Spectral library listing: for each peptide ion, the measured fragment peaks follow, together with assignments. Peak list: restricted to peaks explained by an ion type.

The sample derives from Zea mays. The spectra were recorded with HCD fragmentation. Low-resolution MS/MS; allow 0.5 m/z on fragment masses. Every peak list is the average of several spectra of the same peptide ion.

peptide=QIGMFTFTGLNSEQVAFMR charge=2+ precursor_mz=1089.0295
623.44 / 33% "y5"
661.40 / 21% "b6-NH3"
751.46 / 34% "y6"
880.54 / 16% "y7"
967.57 / 36% "y8"
1194.69 / 26% "y10"
1251.69 / 99% "y11"
1352.75 / 100% "y12"
1353.74 / 59% "y12 M+1"
1499.84 / 64% "y13"
1500.85 / 44% "y13 M+1"
1600.88 / 59% "y14"
1601.88 / 42% "y14 M+1"
1747.90 / 30% "y15"
1748.94 / 25% "y15 M+1"
1935.83 / 17% "y17"
1936.83 / 16% "y17 M+1"
Probability correct: 99%